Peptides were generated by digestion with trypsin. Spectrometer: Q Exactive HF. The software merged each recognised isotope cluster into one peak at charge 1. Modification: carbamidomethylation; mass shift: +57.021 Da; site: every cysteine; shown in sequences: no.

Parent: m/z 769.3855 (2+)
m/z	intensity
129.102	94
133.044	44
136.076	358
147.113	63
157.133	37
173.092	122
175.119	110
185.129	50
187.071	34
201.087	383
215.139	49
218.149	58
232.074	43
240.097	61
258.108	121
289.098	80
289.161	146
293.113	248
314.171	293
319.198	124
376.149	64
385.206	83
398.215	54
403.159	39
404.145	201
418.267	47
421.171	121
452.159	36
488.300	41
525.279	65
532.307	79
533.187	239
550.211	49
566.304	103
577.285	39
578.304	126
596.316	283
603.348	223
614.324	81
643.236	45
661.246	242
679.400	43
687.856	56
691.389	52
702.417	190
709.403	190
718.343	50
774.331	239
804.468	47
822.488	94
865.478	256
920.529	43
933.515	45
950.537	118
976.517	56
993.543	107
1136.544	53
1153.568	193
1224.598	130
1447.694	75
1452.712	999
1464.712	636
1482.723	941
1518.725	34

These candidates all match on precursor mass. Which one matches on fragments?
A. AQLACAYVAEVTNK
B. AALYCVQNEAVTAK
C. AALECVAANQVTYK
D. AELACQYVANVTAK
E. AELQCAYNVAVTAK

The answer is D. A count of matched b and y ions gives 1 for A, 4 for B, 5 for C, 15 for D and 9 for E.

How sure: 99%
Assigned peaks: 147.113 is y1, 218.149 is y2, 319.198 is y3, 418.267 is y4, 532.307 is y5, 603.348 is y6, 702.417 is y7, 865.478 is y8, 993.543 is y9, 1153.568 is y10, 577.285 is y10++, 1224.598 is y11, 201.087 is b2, 314.171 is b3, 385.206 is b4, 129.102 is y1-H2O, 976.517 is y9-NH3, 1136.544 is y10-NH3, 173.092 is a2, 452.159 is int. CQY, 133.044 is immonium C(cam), 136.076 is immonium Y